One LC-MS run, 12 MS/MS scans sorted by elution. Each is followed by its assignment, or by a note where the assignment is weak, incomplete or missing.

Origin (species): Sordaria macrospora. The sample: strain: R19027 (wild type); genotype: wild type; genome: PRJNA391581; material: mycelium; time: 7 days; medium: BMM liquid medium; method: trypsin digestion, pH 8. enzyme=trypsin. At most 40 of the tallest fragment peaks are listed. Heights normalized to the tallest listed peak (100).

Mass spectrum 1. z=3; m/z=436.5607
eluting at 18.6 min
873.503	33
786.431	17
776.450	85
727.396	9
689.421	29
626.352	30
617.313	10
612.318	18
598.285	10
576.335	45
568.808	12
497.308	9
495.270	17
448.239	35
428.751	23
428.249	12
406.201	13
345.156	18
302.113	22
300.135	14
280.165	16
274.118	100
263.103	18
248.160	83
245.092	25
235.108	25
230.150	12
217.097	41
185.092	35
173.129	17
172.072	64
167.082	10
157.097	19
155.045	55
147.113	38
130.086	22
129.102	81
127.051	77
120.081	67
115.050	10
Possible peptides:
* GNFDPSIKAETK at M+1 [99%]
From protein: Arf-GAP domain-containing protein (SMACR_09463, A0A8S8ZI51)
Species: Sordaria macrospora
Precursor neutral mass: 1306.660 Da (M+1 peak)
Peak identities: Imm-F = 120.081, y1-18 = 129.102, y1-17 = 130.086, y1 = 147.113, b2-17 = 155.045, internal PS-28 = 157.097, internal PS-18 = 167.082, b2 = 172.072, internal PS = 185.092, y2-18 = 230.150, internal FD-28 = 235.108, y2 = 248.160, internal FD = 263.103, b3-17 = 302.113, y8-18^2 = 428.249, y8-18^2+i = 428.751, y4 = 448.239, internal PSIKA = 497.308, y5 = 576.335, internal PSIKAE = 626.352, y6 = 689.421, y7 = 776.450, y8 = 873.503

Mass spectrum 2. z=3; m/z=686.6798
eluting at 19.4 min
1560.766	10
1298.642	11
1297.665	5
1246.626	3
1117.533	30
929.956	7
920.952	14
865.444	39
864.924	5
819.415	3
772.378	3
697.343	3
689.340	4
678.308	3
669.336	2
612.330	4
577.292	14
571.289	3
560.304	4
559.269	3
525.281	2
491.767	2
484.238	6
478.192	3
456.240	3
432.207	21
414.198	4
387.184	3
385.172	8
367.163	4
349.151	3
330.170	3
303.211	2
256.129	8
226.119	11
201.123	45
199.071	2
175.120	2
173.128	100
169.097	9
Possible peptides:
* TVEPASEVKPTTEEKPQTS [90%]
Precursor error: +0.5 ppm
From protein: RanBD1 domain-containing protein (SMACR_01674, A0A8S9A463)
Species: Sordaria macrospora
Precursor neutral mass: 2057.018 Da
Peak identities: internal PA = 169.097, a2 = 173.128, b2 = 201.123, internal PQ = 226.119, internal PAS = 256.129, b3 = 330.170, internal EPAS = 385.172, internal EEK = 387.184, y4-18 = 414.198, y4 = 432.207, internal EEKP = 484.238, y10^2 = 559.269, y5 = 560.304, internal PASEVK = 612.330, y6 = 689.340, y14-17^2 = 772.378, y16^2 = 864.924, y17-17^2 = 920.952, y10 = 1117.533, y14 = 1560.766

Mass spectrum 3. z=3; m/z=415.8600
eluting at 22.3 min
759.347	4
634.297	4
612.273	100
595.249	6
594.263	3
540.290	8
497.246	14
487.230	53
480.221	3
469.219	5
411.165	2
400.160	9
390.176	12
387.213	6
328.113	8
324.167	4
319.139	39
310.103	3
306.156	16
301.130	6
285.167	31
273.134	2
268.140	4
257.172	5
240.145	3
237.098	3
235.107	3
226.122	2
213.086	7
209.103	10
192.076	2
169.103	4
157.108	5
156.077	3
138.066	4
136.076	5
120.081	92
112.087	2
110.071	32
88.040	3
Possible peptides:
* RQPDDFPAHY [99%]
Precursor error: +0.6 ppm
From protein: cAMP-dependent protein kinase regulatory subunit (SMACR_03233, A0A8S9A2G6)
Species: Sordaria macrospora
Precursor neutral mass: 1244.558 Da
Peak identities: Imm-D = 88.040, Imm-H = 110.071, Imm-R-17 = 112.087, Imm-F = 120.081, Imm-Y = 136.076, internal AH = 209.103, internal PD = 213.086, a2 = 257.172, b2-17 = 268.140, b2 = 285.167, y2-18 = 301.130, internal PAH = 306.156, y2 = 319.139, internal PDD = 328.113, y3 = 390.176, y4-18 = 469.219, b4-17 = 480.221, y4 = 487.230, b4 = 497.246, b5-18 = 594.263, b5-17 = 595.249, b5 = 612.273, y5 = 634.297, b6 = 759.347

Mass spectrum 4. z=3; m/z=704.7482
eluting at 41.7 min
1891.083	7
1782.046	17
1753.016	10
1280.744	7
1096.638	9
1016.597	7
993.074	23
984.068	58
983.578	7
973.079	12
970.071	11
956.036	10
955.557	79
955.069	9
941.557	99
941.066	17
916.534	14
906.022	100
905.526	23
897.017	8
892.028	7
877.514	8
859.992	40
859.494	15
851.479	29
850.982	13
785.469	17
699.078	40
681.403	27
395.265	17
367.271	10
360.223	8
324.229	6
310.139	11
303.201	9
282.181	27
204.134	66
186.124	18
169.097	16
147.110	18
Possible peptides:
* APILPPDRRPVVISGPSGVGK [90%]
Precursor error: +0.6 ppm
From protein: guanylate kinase (SMACR_01050, A0A8S8ZW15)
Species: Sordaria macrospora
Precursor neutral mass: 2111.223 Da
Peak identities: y1 = 147.110, b2 = 169.097, y2-18 = 186.124, y2 = 204.134, b3 = 282.181, y3 = 303.201, internal PPD = 310.139, internal PIL = 324.229, y4 = 360.223, a4 = 367.271, b4 = 395.265, precursor-17^3 = 699.078, y17-17^2 = 850.982, y17^2 = 859.494, b18-17^2 = 897.017, b18^2 = 905.526, b19^2 = 955.069, b20^2 = 983.578, b9 = 1016.597, y12 = 1096.638, b17 = 1753.016, b19-18 = 1891.083

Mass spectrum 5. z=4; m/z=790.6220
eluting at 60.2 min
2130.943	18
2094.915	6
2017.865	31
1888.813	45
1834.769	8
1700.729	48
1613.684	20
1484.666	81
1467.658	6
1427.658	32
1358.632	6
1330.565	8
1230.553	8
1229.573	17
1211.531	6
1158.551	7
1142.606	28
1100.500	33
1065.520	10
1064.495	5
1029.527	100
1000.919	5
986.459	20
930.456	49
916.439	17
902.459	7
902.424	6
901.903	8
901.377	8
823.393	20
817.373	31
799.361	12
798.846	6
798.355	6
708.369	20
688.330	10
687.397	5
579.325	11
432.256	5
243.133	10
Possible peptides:
* LSDD(-h2o)FKEIVIESTSEGPTENYDEFREK [40%]
* LSD(-h2o)DFKEIVIESTSEGPTENYDEFREK [40%]
* LS(-h2o)DDFKEIVIESTSEGPTENYDEFREK [10%]
Too few site-determining ions to place the modification firmly.
From protein: Cofilin (SMACR_12757, A0A8S9A0L3)
Species: Sordaria macrospora
Precursor neutral mass: 3158.459 Da
Peak identities (first sequence): internal EI = 243.133, y3 = 432.256, y4 = 579.325, b6 = 688.330, y5 = 708.369, y13-18^2 = 798.355, y13-17^2 = 798.846, b7-18 = 799.361, b7 = 817.373, y6 = 823.393, a8 = 902.459, y23^3 = 916.439, b8 = 930.456, y7 = 986.459, y17-17^2 = 1000.919, b9 = 1029.527, y8 = 1100.500, b10 = 1142.606, y9-18 = 1211.531, y12 = 1484.666, y14 = 1700.729, y16 = 1888.813, y17 = 2017.865, y18 = 2130.943

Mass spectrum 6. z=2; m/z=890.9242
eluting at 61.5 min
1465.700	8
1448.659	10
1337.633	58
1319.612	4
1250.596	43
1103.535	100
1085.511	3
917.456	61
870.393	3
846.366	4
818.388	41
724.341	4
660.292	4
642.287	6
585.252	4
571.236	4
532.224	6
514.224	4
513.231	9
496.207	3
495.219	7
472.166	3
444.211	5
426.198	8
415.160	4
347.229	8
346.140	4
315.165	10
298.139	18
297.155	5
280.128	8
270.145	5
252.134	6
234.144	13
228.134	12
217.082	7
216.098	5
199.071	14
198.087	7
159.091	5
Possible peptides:
* ESVQSFWVN(-nh3)GSTEISK [70%]
* anything else [30%]
Precursor neutral mass: 1779.834 Da
Peak identities: Imm-W = 159.091, internal QS-18 = 198.087, b2-18 = 199.071, internal QS = 216.098, b2 = 217.082, internal VQ = 228.134, y2 = 234.144, internal SVQ-18 = 297.155, b3-18 = 298.139, internal SVQ = 315.165, y3 = 347.229, b4-18 = 426.198, b4 = 444.211, b5-18 = 513.231, b6-18 = 660.292, y13-18^2 = 724.341, y8 = 818.388, y9 = 917.456, y10 = 1103.535, y11 = 1250.596, y12 = 1337.633, y13-17 = 1448.659, y13 = 1465.700

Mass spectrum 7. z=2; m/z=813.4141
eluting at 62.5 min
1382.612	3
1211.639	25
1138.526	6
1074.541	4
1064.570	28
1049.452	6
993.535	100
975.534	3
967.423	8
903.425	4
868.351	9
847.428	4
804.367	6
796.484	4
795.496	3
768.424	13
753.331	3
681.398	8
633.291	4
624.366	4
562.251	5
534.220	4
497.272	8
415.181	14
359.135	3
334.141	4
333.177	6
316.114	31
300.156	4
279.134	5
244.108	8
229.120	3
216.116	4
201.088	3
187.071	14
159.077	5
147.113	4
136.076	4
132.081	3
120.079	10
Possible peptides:
* DAEVFAPQSGPN(-nh3)GLIK [70%]
* anything else [30%]
Precursor neutral mass: 1624.814 Da
Peak identities: Imm-F = 120.079, y1 = 147.113, a2 = 159.077, b2 = 187.071, internal AE = 201.088, internal EV = 229.120, internal AEV = 300.156, b3 = 316.114, b4 = 415.181, y10^2 = 497.272, b5 = 562.251, y6 = 624.366, b6 = 633.291, y7 = 681.398, y8 = 768.424, y10-18 = 975.534, y10 = 993.535, y11 = 1064.570, y12 = 1211.639

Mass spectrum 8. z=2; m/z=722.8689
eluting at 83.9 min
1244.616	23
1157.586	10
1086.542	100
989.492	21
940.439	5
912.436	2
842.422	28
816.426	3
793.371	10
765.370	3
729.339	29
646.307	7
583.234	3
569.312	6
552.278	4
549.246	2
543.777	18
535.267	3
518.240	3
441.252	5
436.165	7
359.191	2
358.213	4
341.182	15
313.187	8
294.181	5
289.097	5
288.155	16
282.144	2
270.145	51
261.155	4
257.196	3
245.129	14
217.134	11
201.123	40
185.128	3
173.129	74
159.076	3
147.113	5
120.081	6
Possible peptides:
* SLSAPFIC(cam)QFFK [99%]
Precursor error: +0.8 ppm
From protein: adenosine kinase (SMACR_08849, A0A8S8ZX77)
Species: Sordaria macrospora
Precursor neutral mass: 1443.723 Da
Peak identities: Imm-F = 120.081, y1 = 147.113, internal SA = 159.076, a2 = 173.129, b2 = 201.123, internal PF-28 = 217.134, internal PF = 245.129, b3-18 = 270.145, b3 = 288.155, internal C(cam)Q = 289.097, y2 = 294.181, b4-18 = 341.182, internal PFI = 358.213, b4 = 359.191, internal C(cam)QF = 436.165, y3 = 441.252, internal PFIC(cam) = 518.240, y8-17^2 = 535.267, y8^2 = 543.777, internal FIC(cam)Q = 549.246, y4-17 = 552.278, y4 = 569.312, internal C(cam)QFF = 583.234, y5 = 729.339, internal PFIC(cam)QF = 793.371, y6 = 842.422, y7 = 989.492, y8 = 1086.542, y9 = 1157.586, y10 = 1244.616

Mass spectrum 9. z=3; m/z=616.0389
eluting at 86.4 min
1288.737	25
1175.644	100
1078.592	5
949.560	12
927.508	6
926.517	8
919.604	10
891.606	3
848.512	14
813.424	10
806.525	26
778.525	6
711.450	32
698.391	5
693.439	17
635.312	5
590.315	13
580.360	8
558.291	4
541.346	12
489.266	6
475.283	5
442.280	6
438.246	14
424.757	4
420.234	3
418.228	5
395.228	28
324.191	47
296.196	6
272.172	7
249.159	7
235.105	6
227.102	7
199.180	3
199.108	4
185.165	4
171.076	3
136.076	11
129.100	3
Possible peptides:
* LRPGGVLLILDFLPHGK at M+1 [90%]
From protein: S-adenosyl-L-methionine-dependent methyltransferase (SMACR_06796, A0A8S8ZM04)
Species: Sordaria macrospora
Precursor neutral mass: 1845.095 Da (M+1 peak)
Peak identities: y1-18 = 129.100, y4-18 = 420.234, y4 = 438.246, b6 = 580.360, b7 = 693.439, y6 = 698.391, a8 = 778.525, b8 = 806.525, y7 = 813.424, b9 = 919.604, y8 = 926.517

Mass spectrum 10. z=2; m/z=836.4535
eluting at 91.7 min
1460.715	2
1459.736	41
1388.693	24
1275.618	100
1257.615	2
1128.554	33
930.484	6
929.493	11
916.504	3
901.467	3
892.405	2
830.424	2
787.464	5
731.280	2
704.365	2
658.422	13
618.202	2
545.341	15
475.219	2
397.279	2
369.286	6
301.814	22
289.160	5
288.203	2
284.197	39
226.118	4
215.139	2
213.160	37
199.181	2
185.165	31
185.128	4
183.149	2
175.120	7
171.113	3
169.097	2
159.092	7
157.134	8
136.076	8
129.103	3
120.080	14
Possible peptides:
* LVALFD(-h2o)DEEIGSLLR [45%]
* LVALFDD(-h2o)EEIGSLLR [45%]
Too few site-determining ions to place the modification firmly.
From protein: Vacuolar aminopeptidase 1 (SMACR_04402, A0A8S8ZKZ4)
Species: Sordaria macrospora
Precursor neutral mass: 1670.892 Da
Peak identities (first sequence): Imm-F = 120.080, internal AL-28 = 157.134, internal VA = 171.113, y1 = 175.120, internal AL = 185.128, a2 = 185.165, b2 = 213.160, b3 = 284.197, y2 = 288.203, a4 = 369.286, b4 = 397.279, y5 = 545.341, y6 = 658.422, y7 = 787.464, y8 = 916.504, y10 = 1128.554, y11-18 = 1257.615, y11 = 1275.618, y12 = 1388.693, y13 = 1459.736

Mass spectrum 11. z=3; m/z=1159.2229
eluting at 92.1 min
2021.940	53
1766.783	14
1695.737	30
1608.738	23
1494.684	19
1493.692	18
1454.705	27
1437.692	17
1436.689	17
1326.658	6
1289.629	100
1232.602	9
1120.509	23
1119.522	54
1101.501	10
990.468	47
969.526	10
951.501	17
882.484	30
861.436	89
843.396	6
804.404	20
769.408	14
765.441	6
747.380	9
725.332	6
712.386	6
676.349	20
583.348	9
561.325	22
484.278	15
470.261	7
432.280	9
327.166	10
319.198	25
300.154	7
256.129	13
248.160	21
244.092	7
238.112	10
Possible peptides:
* ALLGEVEGLSLEDQPSAASN(deam)GFGLEEGGADELATK [90%]
Precursor error: -1.6 ppm
From protein: Coatomer subunit alpha (SMACR_03535, A0A8S8ZZB5)
Species: Sordaria macrospora
Precursor neutral mass: 3474.647 Da
Peak identities: internal DQ = 244.092, y2 = 248.160, internal PSA = 256.129, internal LGE = 300.154, y3 = 319.198, internal PSAA = 327.166, y4 = 432.280, b5 = 484.278, y5 = 561.325, b6 = 583.348, y6 = 676.349, b7 = 712.386, y7 = 747.380, b8 = 769.408, y8 = 804.404, y9 = 861.436, b9 = 882.484, b10-18 = 951.501, b10 = 969.526, y10 = 990.468, y11-18 = 1101.501, y11 = 1119.522, y12 = 1232.602, y13 = 1289.629, b13 = 1326.658, y14 = 1436.689, b14-17 = 1437.692, y15 = 1493.692, y15+i = 1494.684, y16 = 1608.738, y17 = 1695.737, y18 = 1766.783, y21 = 2021.940

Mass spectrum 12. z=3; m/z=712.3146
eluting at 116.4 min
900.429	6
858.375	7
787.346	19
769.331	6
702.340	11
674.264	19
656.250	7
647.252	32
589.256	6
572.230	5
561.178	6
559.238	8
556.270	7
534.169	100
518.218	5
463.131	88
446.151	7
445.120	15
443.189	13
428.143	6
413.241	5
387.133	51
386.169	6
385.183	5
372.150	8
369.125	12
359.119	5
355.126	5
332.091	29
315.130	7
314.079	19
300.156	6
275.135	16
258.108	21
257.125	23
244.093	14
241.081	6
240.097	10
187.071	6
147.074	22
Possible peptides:
* C(pyrocam)STMAILDAGDSDILADQQQ [40%]
* anything else [60%]
Precursor neutral mass: 2133.922 Da
Peak identities: y1 = 147.074, internal DA = 187.071, internal DQ = 244.093, y2-18 = 257.125, y2-17 = 258.108, y2 = 275.135, internal LDA = 300.156, b3-18 = 314.079, internal ADQ = 315.130, b3 = 332.091, internal DAGD = 359.119, internal DQQ = 372.150, y3-18 = 385.183, y3-17 = 386.169, internal AILD = 413.241, internal ADQQ = 443.189, b4-18 = 445.120, b4 = 463.131, y4 = 518.218, b5 = 534.169, y5-17 = 572.230, y5 = 589.256, b6 = 647.252, y6 = 702.340